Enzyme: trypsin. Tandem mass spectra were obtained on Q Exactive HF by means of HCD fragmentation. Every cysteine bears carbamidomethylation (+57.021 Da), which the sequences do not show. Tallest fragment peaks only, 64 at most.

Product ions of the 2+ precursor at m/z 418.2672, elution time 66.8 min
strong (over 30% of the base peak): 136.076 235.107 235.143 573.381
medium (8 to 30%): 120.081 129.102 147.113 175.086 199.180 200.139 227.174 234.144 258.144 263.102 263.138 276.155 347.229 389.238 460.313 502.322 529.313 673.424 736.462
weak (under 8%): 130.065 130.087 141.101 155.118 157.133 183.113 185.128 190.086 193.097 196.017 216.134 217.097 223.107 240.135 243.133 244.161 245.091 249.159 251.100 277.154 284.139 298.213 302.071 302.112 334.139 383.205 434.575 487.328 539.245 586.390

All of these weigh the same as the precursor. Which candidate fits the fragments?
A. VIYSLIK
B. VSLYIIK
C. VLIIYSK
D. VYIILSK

Answer: D, VYIILSK. Matched b and y ions stand at 3 for A, 2 for B, 3 for C and 6 for D.

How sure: 99%
Peaks accounted for:
* 129.102 = y1-H2O
* 130.087 = y1-NH3
* 136.076 = Y immonium
* 147.113 = y1
* 216.134 = y2-H2O
* 234.144 = y2
* 235.143 = a2
* 263.138 = b2
* 347.229 = y3
* 460.313 = y4
* 736.462 = y6